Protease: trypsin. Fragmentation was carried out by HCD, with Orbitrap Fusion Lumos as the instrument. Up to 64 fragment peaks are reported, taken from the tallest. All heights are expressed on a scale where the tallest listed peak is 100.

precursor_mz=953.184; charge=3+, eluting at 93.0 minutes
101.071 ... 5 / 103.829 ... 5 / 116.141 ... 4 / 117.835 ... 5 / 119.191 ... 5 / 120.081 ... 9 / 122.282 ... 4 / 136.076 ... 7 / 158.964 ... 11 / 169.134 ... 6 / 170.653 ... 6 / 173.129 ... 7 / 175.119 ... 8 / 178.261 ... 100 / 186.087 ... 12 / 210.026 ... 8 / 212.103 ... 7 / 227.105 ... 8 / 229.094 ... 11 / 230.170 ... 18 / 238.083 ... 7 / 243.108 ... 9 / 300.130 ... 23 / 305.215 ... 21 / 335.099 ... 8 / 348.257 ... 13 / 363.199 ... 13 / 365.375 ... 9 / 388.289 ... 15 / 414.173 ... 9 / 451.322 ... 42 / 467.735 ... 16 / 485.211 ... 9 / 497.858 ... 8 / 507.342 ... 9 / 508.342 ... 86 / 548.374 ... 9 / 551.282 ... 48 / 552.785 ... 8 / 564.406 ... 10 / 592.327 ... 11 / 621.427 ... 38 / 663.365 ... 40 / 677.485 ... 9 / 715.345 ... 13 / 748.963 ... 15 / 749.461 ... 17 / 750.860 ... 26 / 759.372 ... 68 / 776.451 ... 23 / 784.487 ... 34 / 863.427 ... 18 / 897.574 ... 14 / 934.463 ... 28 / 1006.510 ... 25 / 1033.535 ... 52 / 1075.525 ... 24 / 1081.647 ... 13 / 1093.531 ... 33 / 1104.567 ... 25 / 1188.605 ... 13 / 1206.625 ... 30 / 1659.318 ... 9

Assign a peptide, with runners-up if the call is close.
* (tmtpro)-MDPTNAVANNNAAVC(cam)LLYLGK(tmtpro) [0.99]

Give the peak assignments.
451.322 y1 +K(tmtpro)
508.342 y2 +G
621.427 y3 +L
784.487 y4 +Y
897.574 y5 +L
551.282 b2 +(tmtpro)-MD
863.427 b5 +PTN
934.463 b6 +A
1033.535 b7 +V
1104.567 b8 +A
300.130 internal-ANN
414.173 internal-ANNN
136.076 imm. Y
305.215 cleaved tag

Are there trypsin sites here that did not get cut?
There are none.

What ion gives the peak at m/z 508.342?
m/z 508.342 is labelled y2, which refers to the last 2 residues (GK), charge 1+.

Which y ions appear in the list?
y1, y2, y3, y4 and y5.

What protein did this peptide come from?
Trafficking protein particle complex subunit 12 (Trappc12, Q8K2L8), residues 711 to 731.